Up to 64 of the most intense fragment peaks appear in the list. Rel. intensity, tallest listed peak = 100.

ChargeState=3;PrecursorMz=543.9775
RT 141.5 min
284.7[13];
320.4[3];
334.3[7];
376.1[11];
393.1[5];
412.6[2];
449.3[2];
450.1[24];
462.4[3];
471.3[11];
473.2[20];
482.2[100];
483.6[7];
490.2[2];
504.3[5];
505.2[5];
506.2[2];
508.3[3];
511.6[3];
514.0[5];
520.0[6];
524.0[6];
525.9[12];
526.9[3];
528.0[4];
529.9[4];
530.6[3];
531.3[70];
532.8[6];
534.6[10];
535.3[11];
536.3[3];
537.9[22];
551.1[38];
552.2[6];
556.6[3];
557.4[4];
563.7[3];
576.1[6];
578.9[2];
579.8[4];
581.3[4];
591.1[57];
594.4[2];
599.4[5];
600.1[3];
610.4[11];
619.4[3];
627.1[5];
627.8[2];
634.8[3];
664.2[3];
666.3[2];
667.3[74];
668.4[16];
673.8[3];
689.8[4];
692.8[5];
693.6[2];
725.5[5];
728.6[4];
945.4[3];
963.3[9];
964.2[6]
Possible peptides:
- (tmt)-QLPVPDSITGFAR: 99%
PTMs: a TMT 6/10/11-plex tag on the N-terminus; Mass error: +1.1 ppm; Matched intensity: 72%; Protein: CDGSH iron-sulfur domain-containing protein 2 (Cisd2, Q9CQB5); Neutral mass: 1628.911 Da
Assigned peaks:
284.7: b3(2+)
376.1: y7(2+) or y3-17
393.1: y3
450.1: y4
471.3: b2
473.2: y9-18(2+)
482.2: y9(2+)
531.3: b8-18(2+) or y10(2+)
537.9: p-18(3+)
551.1: y5
552.2: y5 iso1
591.1: b9(2+)
610.4: b10-18(2+)
664.2: y6
667.3: b4
668.4: b4 iso1
963.3: y9
964.2: y9 iso1

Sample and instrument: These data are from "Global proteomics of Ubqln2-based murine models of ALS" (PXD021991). Species listed for the study: Homo sapiens and Mus musculus. Sample details: material: hippocampus; tmt channels: Ubqln2 knockout and wild type littermates mixed; method: TMT10-plex SPS-MS3, Orbitrap Fusion; fraction: 11. Protease used: trypsin. The peptide ions were fragmented by CID. Low-resolution MS/MS; allow 0.5 m/z on fragment masses.